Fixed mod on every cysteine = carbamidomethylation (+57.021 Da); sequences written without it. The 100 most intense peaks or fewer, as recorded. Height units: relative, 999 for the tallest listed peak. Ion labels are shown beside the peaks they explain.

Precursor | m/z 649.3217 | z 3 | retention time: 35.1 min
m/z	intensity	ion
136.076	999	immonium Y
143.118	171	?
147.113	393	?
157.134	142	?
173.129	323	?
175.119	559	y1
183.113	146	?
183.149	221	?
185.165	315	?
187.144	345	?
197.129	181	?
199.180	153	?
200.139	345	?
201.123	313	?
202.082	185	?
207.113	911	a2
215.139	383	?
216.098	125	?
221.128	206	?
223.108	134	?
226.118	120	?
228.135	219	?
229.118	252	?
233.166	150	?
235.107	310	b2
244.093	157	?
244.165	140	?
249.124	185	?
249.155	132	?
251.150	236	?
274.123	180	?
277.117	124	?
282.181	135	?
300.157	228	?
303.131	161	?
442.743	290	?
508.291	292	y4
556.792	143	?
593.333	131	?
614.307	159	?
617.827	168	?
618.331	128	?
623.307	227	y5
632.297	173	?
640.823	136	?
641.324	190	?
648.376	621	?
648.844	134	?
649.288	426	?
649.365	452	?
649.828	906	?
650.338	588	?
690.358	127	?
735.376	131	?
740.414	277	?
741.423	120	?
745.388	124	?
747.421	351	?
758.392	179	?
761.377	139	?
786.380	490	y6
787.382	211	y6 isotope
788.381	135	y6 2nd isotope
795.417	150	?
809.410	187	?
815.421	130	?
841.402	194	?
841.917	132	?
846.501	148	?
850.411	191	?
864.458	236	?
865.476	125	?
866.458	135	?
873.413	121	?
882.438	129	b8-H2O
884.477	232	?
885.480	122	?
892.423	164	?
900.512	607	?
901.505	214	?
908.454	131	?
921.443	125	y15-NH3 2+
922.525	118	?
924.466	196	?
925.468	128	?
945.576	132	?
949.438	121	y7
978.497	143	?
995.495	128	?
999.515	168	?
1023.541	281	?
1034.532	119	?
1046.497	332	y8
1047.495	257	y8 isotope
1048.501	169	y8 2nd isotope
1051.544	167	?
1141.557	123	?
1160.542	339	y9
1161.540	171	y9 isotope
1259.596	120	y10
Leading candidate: SFITTHVNPYYDSFVR - 99%
PTMs: none
Monoisotopic mass: 1944.9370 Da
Mass error: +3.2 ppm
Intensity explained: 25%
Cleavages seen: 9 of 15
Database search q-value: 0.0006
Measured neutral mass: 1944.943 Da
Order taken from the database: S1-F2, I3-H6, S13-V15

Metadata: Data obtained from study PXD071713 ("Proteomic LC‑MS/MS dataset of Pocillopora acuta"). This one is from Pocillopora acuta. Pools of 10 larvae extracted with TFA and neutralised with Tris, reduced (TCEP), alkylated (chloroacetamide), trypsin-digested and C18-desalted. NanoLC on CSH C18 with a 45 min gradient, Q Exactive HF, positive ESI, Top20 DDA. Digest: trypsin. These are HCD spectra acquired on Q Exactive HF.